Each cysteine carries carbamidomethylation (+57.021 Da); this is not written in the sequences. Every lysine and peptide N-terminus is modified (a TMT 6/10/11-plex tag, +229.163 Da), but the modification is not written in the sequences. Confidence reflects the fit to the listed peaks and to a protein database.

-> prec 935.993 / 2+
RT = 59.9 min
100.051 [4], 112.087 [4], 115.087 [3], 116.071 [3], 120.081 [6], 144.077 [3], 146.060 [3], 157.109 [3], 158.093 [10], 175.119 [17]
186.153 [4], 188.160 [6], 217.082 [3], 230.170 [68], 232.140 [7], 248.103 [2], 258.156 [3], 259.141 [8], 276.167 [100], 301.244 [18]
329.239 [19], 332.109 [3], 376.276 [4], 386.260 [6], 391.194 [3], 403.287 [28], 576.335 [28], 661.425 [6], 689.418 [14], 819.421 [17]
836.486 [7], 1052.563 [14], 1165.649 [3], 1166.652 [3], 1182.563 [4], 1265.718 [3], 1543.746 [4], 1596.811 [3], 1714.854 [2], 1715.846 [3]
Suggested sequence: VGW[+3.9949]IFTDLVSEDTR (90%)
Elemental formula: C81[13C]4H132N19[15N]O27 | Theoretical neutral mass: 1869.9675 Da | Matched intensity: 82% | Cleavages seen: 10 of 13 | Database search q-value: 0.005 | Source protein: Nuclear protein localization protein 4 homolog (Nploc4, P60670) | Protein positions: 308-321 | Organism: Mus musculus | Precursor neutral mass: 1869.971 Da | Stretches of unproven order: T6-D7, V9-E11
Fragment annotation:
100.051 [4] = ?, 112.087 [4] = immonium R-NH3, 115.087 [3] = ?, 116.071 [3] = ?, 120.081 [6] = immonium F, 144.077 [3] = ?, 146.060 [3] = ?, 157.109 [3] = y(1)-H2O, 158.093 [10] = y(1)-NH3, 175.119 [17] = y(1)
186.153 [4] = ?, 188.160 [6] = ?, 217.082 [3] = TD internal, 230.170 [68] = whole tag, 232.140 [7] = ?, 248.103 [2] = GW[+3.9949] internal, 258.156 [3] = y(2)-H2O, 259.141 [8] = y(2)-NH3, 276.167 [100] = y(2), 301.244 [18] = a(1)
329.239 [19] = b(1), 332.109 [3] = SED internal, 376.276 [4] = ?, 386.260 [6] = b(2), 391.194 [3] = y(3), 403.287 [28] = ?, 576.335 [28] = b(3), 661.425 [6] = a(4), 689.418 [14] = b(4), 819.421 [17] = y(7)
836.486 [7] = b(5), 1052.563 [14] = b(7), 1165.649 [3] = b(8), 1166.652 [3] = b(8) isotope, 1182.563 [4] = y(10), 1265.718 [3] = ?, 1543.746 [4] = ?, 1596.811 [3] = ?, 1714.854 [2] = ?, 1715.846 [3] = ?

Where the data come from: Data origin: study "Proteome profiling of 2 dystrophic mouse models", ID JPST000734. The sample was sourced from Mus musculus. Sample details: strain: C57BL/6 background; material: tibialis anterior muscle; health: mixed: healthy and Duchenne muscular dystrophy models; multiplexed genotypes: wild type, mdx, mdx52 (3 mice each); fraction: IEF fraction 17. Peptides were generated by digestion with trypsin. Fragmentation: HCD; instrument: Q Exactive.